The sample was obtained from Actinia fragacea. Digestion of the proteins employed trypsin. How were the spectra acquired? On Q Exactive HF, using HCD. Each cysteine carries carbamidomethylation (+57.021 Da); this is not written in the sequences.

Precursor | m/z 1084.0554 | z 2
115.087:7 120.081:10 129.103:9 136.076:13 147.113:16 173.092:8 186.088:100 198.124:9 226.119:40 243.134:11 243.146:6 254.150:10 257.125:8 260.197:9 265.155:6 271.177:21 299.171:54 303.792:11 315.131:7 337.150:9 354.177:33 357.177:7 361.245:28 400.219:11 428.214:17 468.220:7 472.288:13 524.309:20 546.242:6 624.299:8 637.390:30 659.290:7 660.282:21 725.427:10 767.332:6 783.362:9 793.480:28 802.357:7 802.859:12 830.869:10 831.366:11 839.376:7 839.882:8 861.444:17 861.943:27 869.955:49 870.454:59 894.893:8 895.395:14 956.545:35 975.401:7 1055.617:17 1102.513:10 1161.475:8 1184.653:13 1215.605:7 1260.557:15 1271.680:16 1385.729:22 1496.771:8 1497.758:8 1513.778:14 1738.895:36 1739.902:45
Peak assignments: 129.103 y1-H2O, 136.076 immonium Y, 147.113 y1, 186.088 b2, 198.124 int PQ-CO, 226.119 int PQ, 243.134 int IE, 260.197 y2, 271.177 a3, 299.171 b3, 357.177 int NIE, 361.245 y3, 400.219 a4, 428.214 b4, 524.309 y4, 637.390 y5, 793.480 y7, 861.444 y15-H2O^2, 861.943 y15-NH3^2, 870.454 y15^2, 956.545 y8, 1055.617 y9, 1184.653 y10, 1271.680 y11, 1385.729 y12, 1496.771 y13-H2O, 1497.758 y13-NH3, 1739.902 y15
Best hit: ANIEPQENSEVYGVLYTIK - very strong
PTMs: none | Molecular formula: C97H151N23O33 | Monoisotopic mass: 2166.0845 Da | Precursor mass error: +5.4 ppm | Share of listed intensity explained: 62% | Bond coverage: 14 of 18 | Protein match: gamma-glutamylcyclotransferase (LOC116287194, A0A6P8HB21) | Protein positions: 54-72 | Specificity: one end was not made by the enzyme